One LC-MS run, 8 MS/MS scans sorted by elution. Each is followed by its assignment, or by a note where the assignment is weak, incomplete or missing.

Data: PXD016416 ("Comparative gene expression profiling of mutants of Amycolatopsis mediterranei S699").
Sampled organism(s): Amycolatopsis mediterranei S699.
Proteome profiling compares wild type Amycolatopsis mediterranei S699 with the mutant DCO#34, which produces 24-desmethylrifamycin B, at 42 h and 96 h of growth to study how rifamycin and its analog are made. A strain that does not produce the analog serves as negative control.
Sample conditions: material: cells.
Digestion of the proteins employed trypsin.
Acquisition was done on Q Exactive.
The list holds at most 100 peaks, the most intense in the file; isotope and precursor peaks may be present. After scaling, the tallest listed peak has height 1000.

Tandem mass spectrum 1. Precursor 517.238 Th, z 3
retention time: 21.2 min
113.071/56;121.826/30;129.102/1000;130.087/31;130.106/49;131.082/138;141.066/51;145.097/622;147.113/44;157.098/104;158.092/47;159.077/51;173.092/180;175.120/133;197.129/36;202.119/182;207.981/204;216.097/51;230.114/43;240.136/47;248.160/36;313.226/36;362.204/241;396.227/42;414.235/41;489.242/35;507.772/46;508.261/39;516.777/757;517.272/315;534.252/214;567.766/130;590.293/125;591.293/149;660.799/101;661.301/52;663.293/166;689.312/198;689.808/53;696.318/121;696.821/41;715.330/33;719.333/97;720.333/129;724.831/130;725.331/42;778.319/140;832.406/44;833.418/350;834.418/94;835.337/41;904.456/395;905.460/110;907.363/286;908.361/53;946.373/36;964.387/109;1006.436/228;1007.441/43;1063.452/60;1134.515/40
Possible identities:
#1 TAGE(cam)KVEDEGDGGTK - 0.30
#2 TAGEKVE(cam)DEGDGGTK - 0.30
#3 (cam)-TAGEKVEDEGDGGTK - 0.15
#4 TAGEKVED(cam)EGDGGTK - 0.15
The doubt is over which residue is modified.
Fragment matches (first sequence): 147.113 is y1, 248.160 is y2, 362.204 is y4, 534.252 is y6, 663.293 is y7, 778.319 is y8, 907.363 is y9, 1006.436 is y10, 567.766 is y11++, 660.799 is y12++, 689.312 is y13++, 724.831 is y14++, 173.092 is b2, 230.114 is b3, 129.102 is y1-H2O, 130.087 is y1-NH3, 145.097 is a2, 202.119 is a3, 131.082 is int. GT-CO, 141.066 is int. GT-H2O, 159.077 is int. GT, 216.097 is int. GGT, 396.227 is int. E(cam)KV-H2O, 414.235 is int. E(cam)KV, 130.106 is y1-H2O isotope, 661.301 is y12++ isotope, 689.808 is y13++ isotope, 725.331 is y14++ isotope, 908.361 is y9 isotope, 1007.441 is y10 isotope

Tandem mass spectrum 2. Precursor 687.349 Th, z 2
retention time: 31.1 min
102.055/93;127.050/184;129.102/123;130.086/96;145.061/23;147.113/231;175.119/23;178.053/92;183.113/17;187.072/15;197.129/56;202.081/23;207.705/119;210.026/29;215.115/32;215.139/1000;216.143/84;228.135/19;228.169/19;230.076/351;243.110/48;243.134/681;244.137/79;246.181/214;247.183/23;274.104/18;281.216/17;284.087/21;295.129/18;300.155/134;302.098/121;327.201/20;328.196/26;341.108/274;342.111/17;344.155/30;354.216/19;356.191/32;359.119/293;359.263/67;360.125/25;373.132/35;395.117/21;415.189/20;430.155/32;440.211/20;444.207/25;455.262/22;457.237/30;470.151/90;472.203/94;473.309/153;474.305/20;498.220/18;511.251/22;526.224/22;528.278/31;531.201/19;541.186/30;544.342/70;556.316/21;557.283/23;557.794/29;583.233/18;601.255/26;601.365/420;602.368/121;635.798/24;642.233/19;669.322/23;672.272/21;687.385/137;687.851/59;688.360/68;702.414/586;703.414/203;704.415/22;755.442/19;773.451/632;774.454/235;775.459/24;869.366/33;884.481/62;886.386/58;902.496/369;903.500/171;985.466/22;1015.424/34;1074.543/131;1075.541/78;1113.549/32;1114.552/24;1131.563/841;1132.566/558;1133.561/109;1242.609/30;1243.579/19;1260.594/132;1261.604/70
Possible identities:
#1 LEGD(cam)EATGANIVK - 0.90
Fragment matches: 147.113 is y1, 246.181 is y2, 359.263 is y3, 473.309 is y4, 544.342 is y5, 601.365 is y6, 702.414 is y7, 773.451 is y8, 902.496 is y9, 1074.543 is y10, 1131.563 is y11, 1260.594 is y12, 243.134 is b2, 300.155 is b3, 472.203 is b4, 1015.424 is b10, 129.102 is y1-H2O, 130.086 is y1-NH3, 228.169 is y2-H2O, 755.442 is y8-H2O, 884.481 is y9-H2O, 1113.549 is y11-H2O, 557.283 is y11-H2O++, 1242.609 is y12-H2O, 1243.579 is y12-NH3, 583.233 is b5-H2O, 215.139 is a2, 444.207 is a4, 187.072 is int. EG, 202.081 is int. GD(cam)-CO, 228.135 is int. NI, 230.076 is int. GD(cam), 243.110 is int. GAN, 274.104 is int. D(cam)E-CO, 284.087 is int. D(cam)E-H2O, 302.098 is int. D(cam)E, 327.201 is int. NIV, 341.108 is int. EGD(cam)-H2O, 344.155 is int. TGAN, 356.191 is int. GANI, 359.119 is int. EGD(cam), 373.132 is int. D(cam)EA, 430.155 is int. GD(cam)EA, 102.055 is imm. E, 216.143 is a2 isotope, 244.137 is b2 isotope, 247.183 is y2 isotope, 342.111 is int. EGD(cam)-H2O isotope, 360.125 is int. EGD(cam) isotope, 602.368 is y6 isotope, 703.414 is y7 isotope, 704.415 is y7 2nd isotope, 774.454 is y8 isotope, 775.459 is y8 2nd isotope, 903.500 is y9 isotope, 1075.541 is y10 isotope, 1114.552 is y11-H2O isotope, 1132.566 is y11 isotope, 1133.561 is y11 2nd isotope, 1261.604 is y12 isotope

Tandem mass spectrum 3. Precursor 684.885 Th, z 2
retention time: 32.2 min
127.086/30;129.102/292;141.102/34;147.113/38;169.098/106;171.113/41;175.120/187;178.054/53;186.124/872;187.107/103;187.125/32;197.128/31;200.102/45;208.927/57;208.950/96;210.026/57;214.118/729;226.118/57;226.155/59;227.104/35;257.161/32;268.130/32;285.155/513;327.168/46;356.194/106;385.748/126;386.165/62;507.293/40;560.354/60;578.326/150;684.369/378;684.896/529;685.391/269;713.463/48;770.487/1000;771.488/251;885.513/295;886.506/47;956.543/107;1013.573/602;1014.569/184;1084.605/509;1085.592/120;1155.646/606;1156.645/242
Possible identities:
#1 NVAAGADPISLK(cam)R - 0.70
#2 none of these - 0.30
Fragment matches: 175.120 is y1, 560.354 is y4, 770.487 is y6, 385.748 is y6++, 885.513 is y7, 956.543 is y8, 1013.573 is y9, 507.293 is y9++, 1084.605 is y10, 1155.646 is y11, 578.326 is y11++, 214.118 is b2, 285.155 is b3, 356.194 is b4, 268.130 is b3-NH3, 186.124 is a2, 257.161 is a3, 171.113 is int. VA, 200.102 is int. AAG, 187.125 is a2 isotope, 771.488 is y6 isotope, 1014.569 is y9 isotope, 1156.645 is y11 isotope

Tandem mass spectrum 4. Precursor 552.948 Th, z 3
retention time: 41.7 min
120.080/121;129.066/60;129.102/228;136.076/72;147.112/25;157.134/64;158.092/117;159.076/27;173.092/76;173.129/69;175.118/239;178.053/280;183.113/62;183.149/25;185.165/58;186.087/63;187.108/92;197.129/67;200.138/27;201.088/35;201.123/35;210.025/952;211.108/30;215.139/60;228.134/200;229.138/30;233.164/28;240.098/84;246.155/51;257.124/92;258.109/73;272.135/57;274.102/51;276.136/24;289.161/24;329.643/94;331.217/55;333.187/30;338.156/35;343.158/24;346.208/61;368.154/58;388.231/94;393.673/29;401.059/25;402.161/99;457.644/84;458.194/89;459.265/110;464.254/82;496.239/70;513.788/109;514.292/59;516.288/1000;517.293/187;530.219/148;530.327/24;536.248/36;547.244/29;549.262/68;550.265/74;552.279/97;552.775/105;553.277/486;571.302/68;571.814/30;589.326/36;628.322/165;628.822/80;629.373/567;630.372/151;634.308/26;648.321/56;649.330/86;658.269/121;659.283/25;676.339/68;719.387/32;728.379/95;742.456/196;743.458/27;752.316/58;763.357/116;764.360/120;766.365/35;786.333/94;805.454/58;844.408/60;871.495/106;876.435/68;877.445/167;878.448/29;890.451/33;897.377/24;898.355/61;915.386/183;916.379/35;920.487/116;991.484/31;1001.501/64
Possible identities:
#1 (cam)-SEQQQQEILGAVNR - 0.60
#2 SE(cam)QQQQEILGAVNR - 0.15
#3 none of these - 0.25
The doubt is over which residue is modified.
Fragment matches (first sequence): 175.118 is y1, 289.161 is y2, 388.231 is y3, 459.265 is y4, 516.288 is y5, 629.373 is y6, 742.456 is y7, 871.495 is y8, 274.102 is b2, 402.161 is b3, 530.219 is b4, 658.269 is b5, 786.333 is b6, 915.386 is b7, 158.092 is y1-NH3, 272.135 is y2-NH3, 897.377 is b7-H2O, 898.355 is b7-NH3, 228.134 is int. GAV, 229.138 is int. GAV isotope, 517.293 is y5 isotope, 630.372 is y6 isotope, 743.458 is y7 isotope

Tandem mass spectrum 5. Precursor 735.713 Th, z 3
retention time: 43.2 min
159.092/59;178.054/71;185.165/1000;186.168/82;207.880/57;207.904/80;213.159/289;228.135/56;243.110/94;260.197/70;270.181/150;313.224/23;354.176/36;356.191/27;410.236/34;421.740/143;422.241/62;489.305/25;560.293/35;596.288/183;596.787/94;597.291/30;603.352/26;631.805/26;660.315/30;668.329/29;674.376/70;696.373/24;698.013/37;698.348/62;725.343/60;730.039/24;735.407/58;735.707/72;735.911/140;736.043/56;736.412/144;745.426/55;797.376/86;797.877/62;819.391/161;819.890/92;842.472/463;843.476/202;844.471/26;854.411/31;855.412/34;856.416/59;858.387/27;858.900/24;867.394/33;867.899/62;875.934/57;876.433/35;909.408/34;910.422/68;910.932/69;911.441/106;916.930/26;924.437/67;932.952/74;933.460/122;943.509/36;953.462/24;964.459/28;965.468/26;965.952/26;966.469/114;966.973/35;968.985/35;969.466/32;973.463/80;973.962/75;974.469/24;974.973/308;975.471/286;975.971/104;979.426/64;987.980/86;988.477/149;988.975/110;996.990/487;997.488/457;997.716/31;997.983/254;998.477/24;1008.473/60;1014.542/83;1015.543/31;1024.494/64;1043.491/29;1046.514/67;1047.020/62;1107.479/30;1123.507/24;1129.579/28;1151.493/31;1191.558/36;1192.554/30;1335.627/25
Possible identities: unidentified

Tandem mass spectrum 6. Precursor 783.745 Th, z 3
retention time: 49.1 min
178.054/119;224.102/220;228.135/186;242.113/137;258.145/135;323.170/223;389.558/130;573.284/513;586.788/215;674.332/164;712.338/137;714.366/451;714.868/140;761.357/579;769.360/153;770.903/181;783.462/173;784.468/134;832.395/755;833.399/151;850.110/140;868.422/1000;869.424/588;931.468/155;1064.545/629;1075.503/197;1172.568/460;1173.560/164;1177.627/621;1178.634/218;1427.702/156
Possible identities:
#1 DLFAAH(cam)GVPVLPGSVASTPEEAK - 0.20
#2 D(cam)LFAAHGVPVLPGSVASTPEEAK - 0.10
#3 (cam)-DLFAAHGVPVLPGSVASTPEEAK - 0.05
#4 none of these - 0.65
The doubt is over which residue is modified.
Fragment matches (first sequence): 573.284 is y5, 674.332 is y6, 761.357 is y7, 832.395 is y8, 931.468 is y9, 1075.503 is y11, 1172.568 is y12, 586.788 is y12++, 712.338 is b6, 769.360 is b7, 868.422 is b8, 1064.545 is b10, 1177.627 is b11, 224.102 is int. PGS-H2O, 242.113 is int. PGS, 258.145 is int. SVA, 833.399 is y8 isotope, 869.424 is b8 isotope, 1178.634 is b11 isotope

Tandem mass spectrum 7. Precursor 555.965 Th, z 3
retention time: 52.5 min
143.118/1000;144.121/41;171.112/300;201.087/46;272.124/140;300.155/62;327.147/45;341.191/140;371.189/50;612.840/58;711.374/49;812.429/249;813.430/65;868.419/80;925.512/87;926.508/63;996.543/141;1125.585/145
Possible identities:
#1 GIEAAVEAITEQLH(cam)K - 0.70
#2 none of these - 0.30
Fragment matches: 341.191 is y2, 711.374 is y5, 812.429 is y6, 925.512 is y7, 996.543 is y8, 1125.585 is y9, 612.840 is y10++, 171.112 is b2, 300.155 is b3, 371.189 is b4, 143.118 is a2, 201.087 is int. EA, 272.124 is int. EAA, 144.121 is a2 isotope, 813.430 is y6 isotope, 926.508 is y7 isotope

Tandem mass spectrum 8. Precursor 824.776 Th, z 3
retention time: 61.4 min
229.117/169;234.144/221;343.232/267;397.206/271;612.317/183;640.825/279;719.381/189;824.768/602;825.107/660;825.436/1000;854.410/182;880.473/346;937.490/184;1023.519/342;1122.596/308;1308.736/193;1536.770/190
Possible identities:
#1 IDDKGNRVPLDVNVGD(cam)VVIYSK - 0.25
#2 IDDKGNRVPLD(cam)VNVGDVVIYSK - 0.05
#3 IDD(cam)KGNRVPLDVNVGDVVIYSK - 0.05
#4 none of these - 0.65
The doubt is over which residue is modified.
Fragment matches (first sequence): 234.144 is y2, 397.206 is y3, 880.473 is y7, 937.490 is y8, 1122.596 is y20++, 229.117 is b2, 612.317 is b11++, 824.768 is prec+++, 825.107 is prec+++ isotope, 825.436 is prec+++ 2nd isotope